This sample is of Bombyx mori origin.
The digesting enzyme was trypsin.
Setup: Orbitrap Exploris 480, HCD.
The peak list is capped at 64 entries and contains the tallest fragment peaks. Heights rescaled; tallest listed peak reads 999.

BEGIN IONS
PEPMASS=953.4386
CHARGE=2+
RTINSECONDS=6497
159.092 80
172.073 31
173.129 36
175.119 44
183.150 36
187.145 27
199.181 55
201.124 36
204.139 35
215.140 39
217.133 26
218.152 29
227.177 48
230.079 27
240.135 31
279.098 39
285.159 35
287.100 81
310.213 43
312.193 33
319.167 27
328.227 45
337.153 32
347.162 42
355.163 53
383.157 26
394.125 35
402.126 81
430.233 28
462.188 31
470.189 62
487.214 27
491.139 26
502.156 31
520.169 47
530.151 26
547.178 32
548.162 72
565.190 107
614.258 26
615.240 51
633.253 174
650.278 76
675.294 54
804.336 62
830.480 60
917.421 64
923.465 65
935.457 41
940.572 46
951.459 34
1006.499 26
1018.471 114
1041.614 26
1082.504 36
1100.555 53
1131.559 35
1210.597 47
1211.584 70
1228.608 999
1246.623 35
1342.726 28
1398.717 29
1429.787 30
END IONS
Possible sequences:
1. YDDNGIPLTLED(-18.01)NWMK 80%
Fragment assignments:
675.294  y5
804.336  y6
917.421  y7
1018.471  y8
1131.559  y9
1228.608  y10
1398.717  y12
279.098  b2
394.125  b3
565.190  b5
1210.597  y10-H2O
1211.584  y10-NH3
491.139  b4-NH3
547.178  b5-H2O
548.162  b5-NH3
172.073  internal-NG
187.145  internal-LT-CO
215.140  internal-LT
230.079  internal-DN
285.159  internal-NGI
287.100  internal-DNG
310.213  internal-LTL-H2O
312.193  internal-PLT
328.227  internal-LTL
402.126  internal-DDNG
159.092  imm(W)